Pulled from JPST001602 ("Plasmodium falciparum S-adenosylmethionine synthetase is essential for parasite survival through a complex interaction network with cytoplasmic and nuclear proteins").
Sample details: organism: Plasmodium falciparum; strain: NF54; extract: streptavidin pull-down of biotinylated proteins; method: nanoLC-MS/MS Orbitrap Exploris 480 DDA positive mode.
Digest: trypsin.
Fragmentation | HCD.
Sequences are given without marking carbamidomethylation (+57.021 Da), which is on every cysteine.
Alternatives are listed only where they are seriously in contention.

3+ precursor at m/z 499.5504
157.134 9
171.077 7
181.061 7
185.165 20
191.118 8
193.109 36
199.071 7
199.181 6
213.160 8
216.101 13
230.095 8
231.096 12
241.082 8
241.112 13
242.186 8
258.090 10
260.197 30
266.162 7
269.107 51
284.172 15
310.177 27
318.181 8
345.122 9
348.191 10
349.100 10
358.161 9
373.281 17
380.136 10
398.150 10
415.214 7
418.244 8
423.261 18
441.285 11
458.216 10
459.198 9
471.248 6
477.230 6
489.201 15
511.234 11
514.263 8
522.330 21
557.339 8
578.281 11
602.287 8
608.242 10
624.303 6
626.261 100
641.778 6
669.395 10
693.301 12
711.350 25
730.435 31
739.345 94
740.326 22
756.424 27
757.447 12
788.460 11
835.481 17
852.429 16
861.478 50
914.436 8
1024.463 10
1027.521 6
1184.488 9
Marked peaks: y2 +HK at 284.172; y3 +M at 415.214; y4 +Y at 578.281; y5 +D at 693.301; y8 +SLM at 1024.463; y9 +C at 1184.488; b2 +TN at 216.101; y2-H2O at 266.162; b2-NH3 at 199.071
Peptide: TNPCSLMDYMHK (prob. 90%)
Mods: only the fixed ones; Calculated monoisotopic mass: 1495.6258 Da; Precursor mass error: +2.4 ppm; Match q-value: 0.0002; Stretches of unproven order: T1-N2, S5-M7, H11-K12
Likely interfering peptide: VKHDETFGLVQNFESNK, 4+, precursor 498.75. Ions: y3 at 348.191; y4 at 477.230; y5 at 624.303; b8 at 914.436; b9 at 1027.521